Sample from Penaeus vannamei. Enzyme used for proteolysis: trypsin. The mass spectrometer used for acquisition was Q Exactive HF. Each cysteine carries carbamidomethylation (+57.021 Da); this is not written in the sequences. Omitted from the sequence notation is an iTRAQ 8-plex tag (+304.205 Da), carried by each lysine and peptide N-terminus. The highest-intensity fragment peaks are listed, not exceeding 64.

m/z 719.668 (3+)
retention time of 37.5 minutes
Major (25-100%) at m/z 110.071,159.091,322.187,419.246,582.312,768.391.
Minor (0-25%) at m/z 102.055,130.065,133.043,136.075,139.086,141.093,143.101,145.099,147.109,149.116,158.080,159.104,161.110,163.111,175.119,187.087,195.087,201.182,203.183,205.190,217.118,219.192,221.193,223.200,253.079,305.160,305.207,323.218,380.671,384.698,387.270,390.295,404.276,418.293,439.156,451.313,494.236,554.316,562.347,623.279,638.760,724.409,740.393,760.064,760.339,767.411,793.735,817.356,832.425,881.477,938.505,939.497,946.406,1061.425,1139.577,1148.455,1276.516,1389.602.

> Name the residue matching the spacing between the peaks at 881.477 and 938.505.
Gap of 57.028 observed, consistent with residue mass 57.021 for glycine (G).

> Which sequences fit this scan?
NYWIGASDEGHEGDFR
Confidence in the match: very strong

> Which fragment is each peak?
{"y2": 322.187, "immonium W": 159.091, "b2": 582.312, "b3": 768.391, "immonium H": 110.071, "immonium Y": 136.075, "y12": 1276.516, "y1": 175.119, "a2": 554.316, "y4": 494.236, "y7": 817.356, "y5": 623.279, "a3": 740.393, "y8": 946.406, "b5": 938.505, "b4": 881.477, "y10": 1148.455, "DEGH internal": 439.156, "y9": 1061.425, "y6": 760.339, "y6++": 380.671, "GH internal": 195.087, "y13": 1389.602, "y12++": 638.760, "immonium E": 102.055, "y2-NH3": 305.160}

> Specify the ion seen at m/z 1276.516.
m/z: 1276.516 | Ion: y12 | Description: the last 12 residues (GASDEGHEGDFR), charge 1+